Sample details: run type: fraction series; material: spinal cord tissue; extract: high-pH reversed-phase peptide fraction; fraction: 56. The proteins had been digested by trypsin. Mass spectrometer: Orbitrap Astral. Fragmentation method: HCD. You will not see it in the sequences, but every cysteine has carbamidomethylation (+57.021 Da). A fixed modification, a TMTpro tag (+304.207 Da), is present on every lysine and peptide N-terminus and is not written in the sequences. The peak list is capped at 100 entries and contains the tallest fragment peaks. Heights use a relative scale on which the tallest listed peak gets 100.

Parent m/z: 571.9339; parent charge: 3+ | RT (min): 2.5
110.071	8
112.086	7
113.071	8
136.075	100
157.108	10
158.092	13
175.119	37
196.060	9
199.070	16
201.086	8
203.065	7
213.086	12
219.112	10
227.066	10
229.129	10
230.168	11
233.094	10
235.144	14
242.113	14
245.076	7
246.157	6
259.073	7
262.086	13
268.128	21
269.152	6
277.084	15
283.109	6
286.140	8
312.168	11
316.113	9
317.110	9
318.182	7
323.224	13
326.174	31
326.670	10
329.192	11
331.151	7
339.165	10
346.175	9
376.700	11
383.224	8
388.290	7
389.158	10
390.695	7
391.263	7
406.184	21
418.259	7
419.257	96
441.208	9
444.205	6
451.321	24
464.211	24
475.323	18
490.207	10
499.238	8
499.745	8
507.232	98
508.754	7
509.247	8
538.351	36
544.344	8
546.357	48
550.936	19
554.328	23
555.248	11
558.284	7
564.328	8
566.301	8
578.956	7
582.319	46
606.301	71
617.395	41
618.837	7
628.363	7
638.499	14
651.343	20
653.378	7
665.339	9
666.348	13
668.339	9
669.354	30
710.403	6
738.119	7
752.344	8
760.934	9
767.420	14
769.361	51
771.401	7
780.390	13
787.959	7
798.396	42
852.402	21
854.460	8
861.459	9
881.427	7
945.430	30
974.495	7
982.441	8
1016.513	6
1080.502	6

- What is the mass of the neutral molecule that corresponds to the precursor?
  1712.780 Da, which is the difference m/z − 1.00728 multiplied by 3.

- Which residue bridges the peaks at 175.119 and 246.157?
  The residue mass of alanine (A) is 71.037, which matches the gap of 71.038.

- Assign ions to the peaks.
  Imm-R-NH3 = 112.086, Imm-Y = 136.075, y1-H2O = 157.108, y1-NH3 = 158.092, y1 = 175.119, y2-NH3 = 229.129, y2 = 246.157, internal EM[+15.9949]-H2O = 259.073, internal TC = 262.086, internal EM[+15.9949] = 277.084, y3-NH3 = 389.158, a1 = 391.263, y3 = 406.184, b1 = 419.257, y4-NH3 = 490.207, y4 = 507.232, a2 = 554.328, b2 = 582.319, y5 = 606.301, b3-H2O = 651.343, b3 = 669.354, y6-NH3 = 752.344, y6 = 769.361, b4-H2O = 780.390, b4 = 798.396, y7-CH4SO = 852.402, b5-CH4SO = 881.427, b5 = 945.430

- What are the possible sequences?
  NYSEM[+15.9949]YVTCAR (confidence 0.99)

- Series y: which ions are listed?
  y1, y2, y3, y4, y5 and y6.

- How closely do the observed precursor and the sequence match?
  Taking 571.9347 as the calculated m/z, the error equals -1.4 ppm.

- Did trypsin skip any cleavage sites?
  No site was missed.

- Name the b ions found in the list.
  b1, b2, b3, b4 and b5.